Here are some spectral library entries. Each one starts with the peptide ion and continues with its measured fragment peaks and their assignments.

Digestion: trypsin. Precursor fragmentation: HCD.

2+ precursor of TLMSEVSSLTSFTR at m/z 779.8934
104.052 53 Imm-M
175.117 104 y1
178.256 42
187.143 622 a2
201.123 68 int SL
215.138 652 b2
217.083 40 int SE
219.080 66 int MS
243.133 40
255.168 69
276.170 42 y2
283.164 182
301.169 114
316.148 56 int SEV
330.111 93 int MSE-H2O
346.173 63 b3
348.121 76 int MSE
412.207 238
415.197 45 b4-H2O
430.218 163
433.220 39 b4
437.220 42
447.194 49
483.244 173
501.253 67
510.270 134 y4
513.350 349
534.250 47
544.246 75 b5-H2O
551.269 57
562.257 47 b5
583.835 65
594.308 59
611.313 239 y5
643.318 46 b6-H2O
647.862 118
664.348 47
712.374 135
724.395 133 y6
762.360 54
768.925 135
782.400 50
804.445 264
811.428 279 y7
853.431 41
861.960 529
894.479 54
898.462 999 y8
918.503 352
945.475 42
954.023 277
955.505 67
997.529 556 y9
1010.529 50
1018.542 140
1126.574 239 y10
1195.605 51 y11-H2O
1210.588 76
1211.572 54
1213.603 638 y11
1323.655 67
1326.627 61 y12-H2O
1344.642 406 y12
1394.651 44
Confidence: 0.99

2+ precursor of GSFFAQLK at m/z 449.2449
86.095 83 Imm-L/I
88.132 62
117.065 97 a2
119.594 61
120.063 76
120.080 999 Imm-F
129.100 99
136.073 73
145.060 114 b2
147.112 126 y1
165.101 61
171.857 58
175.119 61
178.264 141
207.112 160
246.118 62
248.154 82
260.197 202 y2
267.149 197
274.118 152 b3-H2O
295.140 84
347.169 92 int FAQ
361.024 125
363.024 166
366.169 69
388.253 85 y3
442.259 66 y4-NH3
459.293 532 y4
460.289 83
606.360 576 y5
620.381 89
753.434 153 y6
754.422 69
Confidence: 0.99